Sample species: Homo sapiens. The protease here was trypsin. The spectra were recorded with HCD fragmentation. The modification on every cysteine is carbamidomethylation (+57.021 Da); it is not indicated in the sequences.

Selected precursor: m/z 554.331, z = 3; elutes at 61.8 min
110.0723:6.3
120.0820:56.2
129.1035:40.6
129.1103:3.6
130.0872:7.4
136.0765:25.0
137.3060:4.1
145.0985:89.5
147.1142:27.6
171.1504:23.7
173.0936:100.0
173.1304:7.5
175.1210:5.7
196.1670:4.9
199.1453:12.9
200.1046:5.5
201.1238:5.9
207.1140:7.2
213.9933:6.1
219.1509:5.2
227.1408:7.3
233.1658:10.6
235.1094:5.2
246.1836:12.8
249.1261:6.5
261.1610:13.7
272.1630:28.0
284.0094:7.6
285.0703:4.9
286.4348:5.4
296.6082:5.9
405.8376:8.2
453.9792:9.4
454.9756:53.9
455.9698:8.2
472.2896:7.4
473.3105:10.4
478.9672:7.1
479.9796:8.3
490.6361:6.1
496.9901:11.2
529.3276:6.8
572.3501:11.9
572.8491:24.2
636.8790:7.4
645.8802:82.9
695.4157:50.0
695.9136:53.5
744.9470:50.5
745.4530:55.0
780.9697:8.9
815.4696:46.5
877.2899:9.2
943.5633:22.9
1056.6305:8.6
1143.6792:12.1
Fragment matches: y1 = 147.1142 | y2 = 246.1836 | y5 = 473.3105 | y8 = 815.4696 | y9 = 943.5633 | y9²⁺ = 472.2896 | y11 = 1143.6792 | y11²⁺ = 572.3501 | y12²⁺ = 645.8802 | y13²⁺ = 695.4157 | y14²⁺ = 744.9470 | b2 = 173.0936 | b3 = 272.1630 | y1-H2O = 129.1035 | y1-NH3 = 130.0872 | y12-H2O²⁺ = 636.8790 | a2 = 145.0985 | int VV-CO = 171.1504 | int SL-CO = 173.1304 | int VV = 199.1453 | int SL = 201.1238 | int FS-CO = 207.1140 | int FS = 235.1094 | immonium F = 120.0820 | y13²⁺ iso1 = 695.9136 | y14²⁺ iso1 = 745.4530
What it could be: {"TAVVFSLKNEVGGLVK": 0.99}
Modified residues: none
Elemental formula: C76H129N19O22
Backbone bonds with an ion: 9 of 15
Neutral mass: 1659.971 Da